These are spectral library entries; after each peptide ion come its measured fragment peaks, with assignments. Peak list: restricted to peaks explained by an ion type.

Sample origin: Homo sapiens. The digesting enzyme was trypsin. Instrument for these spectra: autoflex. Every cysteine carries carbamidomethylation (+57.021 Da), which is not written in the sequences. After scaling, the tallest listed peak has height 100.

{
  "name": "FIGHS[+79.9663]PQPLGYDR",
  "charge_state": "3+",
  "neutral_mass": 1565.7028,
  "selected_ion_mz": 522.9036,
  "data": {"233.166": [7, "a2"], "360.686": [8, "y6^2"], "424.170": [8, "b7^2"], "510.229": [47, "y4"], "576.285": [4, "y10-H3PO4^2"], "623.310": [14, "y5"], "653.783": [9, "y11^2"], "720.365": [100, "y6"], "749.368": [6, "b7-H3PO4"], "831.394": [9, "y7-NH3"], "847.347": [28, "b7"], "945.470": [5, "y8"]}
}
Posterior probability: 99%